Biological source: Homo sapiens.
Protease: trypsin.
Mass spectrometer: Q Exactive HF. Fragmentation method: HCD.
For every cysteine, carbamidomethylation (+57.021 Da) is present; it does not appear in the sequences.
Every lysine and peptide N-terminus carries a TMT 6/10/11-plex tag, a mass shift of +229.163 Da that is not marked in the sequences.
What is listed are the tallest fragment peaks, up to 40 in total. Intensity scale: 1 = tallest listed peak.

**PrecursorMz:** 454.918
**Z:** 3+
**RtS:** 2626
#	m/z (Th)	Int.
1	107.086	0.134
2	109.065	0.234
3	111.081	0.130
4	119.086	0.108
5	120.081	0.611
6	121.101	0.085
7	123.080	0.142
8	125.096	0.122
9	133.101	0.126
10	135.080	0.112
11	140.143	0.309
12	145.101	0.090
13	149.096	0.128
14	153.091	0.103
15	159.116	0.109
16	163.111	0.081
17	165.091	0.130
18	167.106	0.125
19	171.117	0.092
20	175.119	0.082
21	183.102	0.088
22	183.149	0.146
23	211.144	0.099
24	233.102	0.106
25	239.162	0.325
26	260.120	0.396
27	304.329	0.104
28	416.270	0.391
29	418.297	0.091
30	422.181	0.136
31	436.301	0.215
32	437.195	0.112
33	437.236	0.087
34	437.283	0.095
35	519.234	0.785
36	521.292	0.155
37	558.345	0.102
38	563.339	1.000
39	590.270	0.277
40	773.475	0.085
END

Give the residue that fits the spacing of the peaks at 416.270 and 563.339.
Taking the difference yields 147.069, in agreement with phenylalanine (F), residue mass 147.068.

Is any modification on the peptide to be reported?
No, none.

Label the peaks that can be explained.
120.08 -> immonium F, 175.12 -> y1, 183.15 -> internal-PL-CO, 211.14 -> internal-PL, 260.12 -> y4 2+, 416.27 -> b2, 422.18 -> y3, 519.23 -> y4, 563.34 -> b3, 590.27 -> y5, 773.48 -> b5

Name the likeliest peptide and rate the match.
SVFPLAPCSR - near certain

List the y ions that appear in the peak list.
y1, y3, y4 and y5.

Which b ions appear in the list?
b2, b3 and b5.

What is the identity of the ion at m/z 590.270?
You are looking at y5 at m/z 590.270, which corresponds to the last 5 residues (APCSR), charge 1+.

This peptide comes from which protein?
Immunoglobulin heavy constant gamma 2 (IGHG2, P01859), residues 7 to 16; it is shared, with other genes numbering 2.